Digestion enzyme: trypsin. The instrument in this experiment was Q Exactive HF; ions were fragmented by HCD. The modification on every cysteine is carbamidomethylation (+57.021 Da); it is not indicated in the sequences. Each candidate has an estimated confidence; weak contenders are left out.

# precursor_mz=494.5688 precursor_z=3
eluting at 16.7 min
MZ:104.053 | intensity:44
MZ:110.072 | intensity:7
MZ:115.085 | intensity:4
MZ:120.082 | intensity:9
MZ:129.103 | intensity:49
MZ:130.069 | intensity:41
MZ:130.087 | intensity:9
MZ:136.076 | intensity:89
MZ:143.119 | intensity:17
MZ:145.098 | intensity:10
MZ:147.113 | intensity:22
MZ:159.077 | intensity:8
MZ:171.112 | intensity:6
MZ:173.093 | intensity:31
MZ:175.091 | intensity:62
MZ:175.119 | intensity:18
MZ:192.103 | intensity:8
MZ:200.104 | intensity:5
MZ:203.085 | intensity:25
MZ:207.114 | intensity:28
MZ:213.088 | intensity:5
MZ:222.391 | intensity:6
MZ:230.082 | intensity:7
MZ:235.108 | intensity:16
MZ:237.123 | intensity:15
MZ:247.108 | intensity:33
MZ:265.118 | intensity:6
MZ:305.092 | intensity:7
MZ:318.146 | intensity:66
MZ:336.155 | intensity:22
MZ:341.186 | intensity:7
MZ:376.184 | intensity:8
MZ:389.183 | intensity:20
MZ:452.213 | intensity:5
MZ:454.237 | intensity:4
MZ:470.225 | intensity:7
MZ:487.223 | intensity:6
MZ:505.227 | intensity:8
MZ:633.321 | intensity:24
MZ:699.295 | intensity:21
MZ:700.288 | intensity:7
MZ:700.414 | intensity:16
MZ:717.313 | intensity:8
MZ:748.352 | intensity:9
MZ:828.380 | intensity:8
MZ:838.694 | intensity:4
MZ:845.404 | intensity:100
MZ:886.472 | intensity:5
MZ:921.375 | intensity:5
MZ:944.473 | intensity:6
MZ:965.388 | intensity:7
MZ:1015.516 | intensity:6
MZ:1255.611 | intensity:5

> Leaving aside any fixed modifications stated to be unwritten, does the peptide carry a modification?
No, nothing to report.

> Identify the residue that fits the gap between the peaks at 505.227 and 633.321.
Taking the difference yields 128.094, in agreement with lysine (K), residue mass 128.095.

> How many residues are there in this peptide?
The peptide has 13 residues.

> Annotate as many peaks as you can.
147.11  y1 +K
376.18  y3 +ND
505.23  y4 +E
633.32  y5 +K
748.35  y6 +D
845.40  y7 +P
944.47  y8 +V
1015.52  y9 +A
203.09  b2 +MA
129.10  y1-18
130.09  y1-17
487.22  y4-18
828.38  y7-17
175.09  a2
143.12  internal AV-28
145.10  internal TA-28
171.11  internal AV
173.09  internal TA
207.11  internal AY-28
213.09  internal PD
235.11  internal AY
237.12  internal YT-28
247.11  internal YT-18
265.12  internal YT
318.15  internal AYT-18
336.16  internal AYT
341.19  internal PDK
470.23  internal PDKE
699.30  internal PDKEND
104.05  Imm-M
136.08  Imm-Y

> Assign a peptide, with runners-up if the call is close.
MAYTAVPDKENDK
Reliability: confident, 99%
Next best: nothing close

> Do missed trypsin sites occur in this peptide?
After K9; 1 in total.

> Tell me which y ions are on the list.
y1, y3, y4, y5, y6, y7, y8 and y9.

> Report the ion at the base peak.
Peak at m/z 845.404, assigned y7: the last 7 residues (PDKENDK), charge 1+.